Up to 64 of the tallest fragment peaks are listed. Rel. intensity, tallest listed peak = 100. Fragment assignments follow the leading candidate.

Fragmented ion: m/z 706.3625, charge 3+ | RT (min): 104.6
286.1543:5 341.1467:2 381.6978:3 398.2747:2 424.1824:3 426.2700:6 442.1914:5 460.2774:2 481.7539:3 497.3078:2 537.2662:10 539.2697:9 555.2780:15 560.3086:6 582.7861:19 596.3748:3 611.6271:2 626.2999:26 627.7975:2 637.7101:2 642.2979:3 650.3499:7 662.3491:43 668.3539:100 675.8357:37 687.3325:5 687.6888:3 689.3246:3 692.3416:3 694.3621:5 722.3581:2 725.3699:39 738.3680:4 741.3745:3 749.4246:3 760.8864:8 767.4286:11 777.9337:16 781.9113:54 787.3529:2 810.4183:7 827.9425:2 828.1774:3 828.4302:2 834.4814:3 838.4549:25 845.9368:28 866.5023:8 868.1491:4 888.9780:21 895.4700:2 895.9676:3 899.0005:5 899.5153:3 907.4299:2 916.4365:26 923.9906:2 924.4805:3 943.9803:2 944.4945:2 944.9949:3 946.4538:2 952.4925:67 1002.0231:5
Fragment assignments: y6 2+ = 381.6978; y8 2+ = 481.7539; y9 2+ = 539.2697; y10 2+ = 582.7861; y11 2+ = 626.2999; y12 2+ = 675.8357; y13 2+ = 725.3699; y14 2+ = 781.9113; y15 2+ = 838.4549; y16 2+ = 888.9780; y18 2+ = 1002.0231; b4 = 341.1467; b5 = 442.1914; b6 = 555.2780; b7 = 668.3539; b8 = 767.4286; b9 = 866.5023; y8-H2O = 944.4945; y17-NH3 2+ = 944.9949; b5-H2O = 424.1824; b6-H2O = 537.2662; b7-H2O = 650.3499; b8-H2O = 749.4246
Putative peptide: GGPETLLVVSSDLSHYLSSR [good, 90%]
Modified residues: none
Molecular formula: C92H149N25O32
Theoretical neutral mass: 2116.0800 Da
Backbone bonds with an ion: 11 of 19
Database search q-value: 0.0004

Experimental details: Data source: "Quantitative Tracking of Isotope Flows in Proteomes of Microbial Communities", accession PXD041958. Recorded for this sample: organism: acid mine drainage microbial community; material: biofilm; time: time point 0; setting: laboratory bioreactor, 40 °C, aerobic. Cleaved with trypsin. Peptides were fragmented with CID and the spectra were recorded on LTQ Orbitrap Velos.